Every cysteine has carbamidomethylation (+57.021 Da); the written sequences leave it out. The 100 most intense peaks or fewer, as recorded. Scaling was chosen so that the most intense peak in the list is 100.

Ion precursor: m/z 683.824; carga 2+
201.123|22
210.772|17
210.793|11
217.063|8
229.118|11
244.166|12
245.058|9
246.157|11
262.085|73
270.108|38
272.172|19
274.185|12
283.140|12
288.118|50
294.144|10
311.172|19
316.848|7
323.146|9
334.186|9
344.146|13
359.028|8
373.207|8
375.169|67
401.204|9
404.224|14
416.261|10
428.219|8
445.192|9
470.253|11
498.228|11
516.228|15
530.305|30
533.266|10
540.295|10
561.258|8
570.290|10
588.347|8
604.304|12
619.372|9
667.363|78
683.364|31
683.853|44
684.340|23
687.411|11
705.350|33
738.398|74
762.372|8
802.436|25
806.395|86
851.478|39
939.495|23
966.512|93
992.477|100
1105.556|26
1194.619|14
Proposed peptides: {"M(ox)NLWTTAETQR": "99%"}
Theoretical neutral mass: 1365.6347 Da; Explained intensity: 34%; Cleavages seen: 7 of 10; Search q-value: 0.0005; Protein match: 3-dehydroquinate synthase (aroB, B1XKA0); Order not fixed by the main ion series: M1-N2, T9-R11
Fragment annotation: b2-NH3 = 245.058 | b2 = 262.085 | y5-NH3(2+) = 294.144 | b3-CH4SO = 311.172 | b3 = 375.169 | y3 = 404.224 | y4 = 533.266 | y5 = 604.304 | y6 = 705.350 | y7 = 806.395 | y8 = 992.477 | y9 = 1105.556

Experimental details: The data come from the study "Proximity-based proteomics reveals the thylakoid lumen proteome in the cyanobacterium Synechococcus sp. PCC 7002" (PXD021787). The study covers Synechococcus sp. and Picosynechococcus sp. PCC 7002. The sample: strain: PCC 7002; material: cells; medium: A+ medium, 37 °C, continuous light; treatment: biotin-phenol 2.5 mM 30 min then H2O2 10 mM 1 min (APEX2 labelling); extract: streptavidin enrichment of biotinylated proteins, on-bead trypsin digest. The protease here was trypsin. Acquisition instrument: Q Exactive HF-X. Where isotope peaks gave a fragment's charge, it was converted to its singly charged m/z.